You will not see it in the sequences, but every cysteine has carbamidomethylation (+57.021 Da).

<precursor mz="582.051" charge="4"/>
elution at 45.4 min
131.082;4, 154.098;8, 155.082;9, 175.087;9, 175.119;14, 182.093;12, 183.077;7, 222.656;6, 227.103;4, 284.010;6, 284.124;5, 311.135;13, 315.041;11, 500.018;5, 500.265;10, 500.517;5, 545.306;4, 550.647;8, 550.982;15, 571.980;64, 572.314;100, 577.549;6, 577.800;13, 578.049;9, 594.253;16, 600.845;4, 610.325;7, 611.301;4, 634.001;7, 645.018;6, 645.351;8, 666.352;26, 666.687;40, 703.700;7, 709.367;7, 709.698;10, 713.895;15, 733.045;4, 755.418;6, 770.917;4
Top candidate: QAEPADM(ox)RPEIWIAQELRR
Probability correct: 80%
Could also be: QAEPADMRPEIW(ox)IAQELRR, 10%
The site of the modification is ambiguous.
Source protein: Bcl-2-like protein 11 (BCL2L11, O43521)
Precursor neutral mass: 2324.175 Da
Assignments (best match): 175.12: y1 | 222.66: y3^2 | 571.98: y13^3 | 610.33: y14^3 | 634.00: y15^3 | 666.35: y16^3 | 500.02: y16^4 | 709.37: y17^3 | 733.05: y18^3 | 755.42: y6-17 | 182.09: b2-18 | 183.08: b2-17 | 311.14: b3-18 | 594.25: b6-18 | 577.55: prec-18^4 | 227.10: internal-EP | 284.12: internal-PAD | 500.27: y16^4 M+1 | 500.52: y16^4 M+2 | 572.31: y13^3 M+1 | 577.80: prec-18^4 M+1 | 578.05: prec-18^4 M+2 | 666.69: y16^3 M+1 | 709.70: y17^3 M+1

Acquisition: The sample comes from Homo sapiens. The protease here was trypsin. Ions fragmented via HCD.